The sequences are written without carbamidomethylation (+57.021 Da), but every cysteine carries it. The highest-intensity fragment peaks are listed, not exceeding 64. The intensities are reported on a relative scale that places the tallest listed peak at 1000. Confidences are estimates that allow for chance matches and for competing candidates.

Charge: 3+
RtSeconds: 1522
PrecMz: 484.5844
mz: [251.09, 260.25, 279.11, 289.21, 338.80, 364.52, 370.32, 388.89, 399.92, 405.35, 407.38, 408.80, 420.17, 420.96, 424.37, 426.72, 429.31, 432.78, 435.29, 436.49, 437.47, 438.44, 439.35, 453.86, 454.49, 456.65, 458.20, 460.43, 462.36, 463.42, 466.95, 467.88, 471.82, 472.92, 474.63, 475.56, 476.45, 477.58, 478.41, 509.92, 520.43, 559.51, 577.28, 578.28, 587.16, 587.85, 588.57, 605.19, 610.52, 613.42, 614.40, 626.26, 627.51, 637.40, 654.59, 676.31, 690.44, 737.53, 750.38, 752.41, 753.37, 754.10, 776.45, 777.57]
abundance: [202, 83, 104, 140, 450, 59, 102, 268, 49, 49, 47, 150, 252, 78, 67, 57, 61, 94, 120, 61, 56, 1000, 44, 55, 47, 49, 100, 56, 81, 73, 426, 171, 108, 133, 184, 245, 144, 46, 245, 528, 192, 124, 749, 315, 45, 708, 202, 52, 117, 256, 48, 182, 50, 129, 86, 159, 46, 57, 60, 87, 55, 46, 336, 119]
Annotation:
405.35	y3
577.28	y5
289.21	y5++
676.31	y6
338.80	y6++
420.17	y7++
613.42	b5
776.45	b6
388.89	b6++
438.44	b7++
466.95	b8++
578.28	y5 13C
614.40	b5 13C
777.57	b6 13C
Candidate sequences:
1. KEELLYVGDETR: 0.99
Calculated mass: 1450.7304 Da | Error: +0.7 ppm | Matched intensity: 43% | Cleavages seen: 5 of 11 | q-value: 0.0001 | Observed mass: 1450.731 Da | Order not shown by the fragments: K1-L5, E10-R12

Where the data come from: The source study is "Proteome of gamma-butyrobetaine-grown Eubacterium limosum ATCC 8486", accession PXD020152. Source organism: Eubacterium limosum. Sample conditions: strain: ATCC 8486; genome: CP019962.1; material: cells; treatment: gamma-butyrobetaine as growth substrate; dose: 50 mM; medium: defined anaerobic low salt medium. Protease: trypsin. What were the spectra measured on? Orbitrap Fusion. Expect fragment mass errors of up to 0.5 m/z.